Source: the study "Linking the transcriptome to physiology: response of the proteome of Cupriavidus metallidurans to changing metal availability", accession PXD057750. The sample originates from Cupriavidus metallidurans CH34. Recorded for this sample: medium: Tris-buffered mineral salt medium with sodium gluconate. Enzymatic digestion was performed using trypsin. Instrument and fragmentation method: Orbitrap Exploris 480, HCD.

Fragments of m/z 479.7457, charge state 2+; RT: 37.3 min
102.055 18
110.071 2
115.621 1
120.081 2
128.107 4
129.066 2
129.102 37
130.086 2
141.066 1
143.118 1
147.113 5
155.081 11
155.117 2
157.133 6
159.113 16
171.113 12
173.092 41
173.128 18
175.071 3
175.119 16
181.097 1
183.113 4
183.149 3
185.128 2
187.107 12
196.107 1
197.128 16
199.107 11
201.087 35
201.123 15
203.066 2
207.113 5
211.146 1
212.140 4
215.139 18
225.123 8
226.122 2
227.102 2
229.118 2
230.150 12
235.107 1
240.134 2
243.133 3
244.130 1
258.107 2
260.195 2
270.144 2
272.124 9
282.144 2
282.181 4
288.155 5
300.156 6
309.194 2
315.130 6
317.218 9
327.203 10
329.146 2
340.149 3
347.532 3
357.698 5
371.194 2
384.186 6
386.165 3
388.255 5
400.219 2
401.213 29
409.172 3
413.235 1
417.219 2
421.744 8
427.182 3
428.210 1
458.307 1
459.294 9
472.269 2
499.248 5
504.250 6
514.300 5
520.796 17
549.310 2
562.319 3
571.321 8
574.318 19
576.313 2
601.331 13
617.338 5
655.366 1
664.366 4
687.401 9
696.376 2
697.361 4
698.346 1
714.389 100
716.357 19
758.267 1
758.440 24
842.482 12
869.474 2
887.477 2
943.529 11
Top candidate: ELDSLPER (prob. 0.99)
Modifications: none
Chemical formula: C40H67N11O16
Theoretical neutral mass: 957.4767 Da
Precursor mass error: +0.1 ppm
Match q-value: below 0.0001
Peak annotations: a1 = 102.055, y1 = 175.119, a2 = 215.139, b2-18 = 225.123, b2 = 243.133, b3-18 = 340.149, y3-17 = 384.186, y3 = 401.213, b4-18 = 427.182, y4 = 514.300, y5 = 601.331, y6-18 = 698.346, y6 = 716.357
Probable co-eluting peptide: AEAIDAAGIK, charge 2, m/z 479.76; its peaks: y1 = 147.113, b2 = 201.087, y2 = 260.195, b3 = 272.124, y3 = 317.218, y4 = 388.255, y5 = 459.294, y6 = 574.318, y7 = 687.401, y8 = 758.440, y9 = 887.477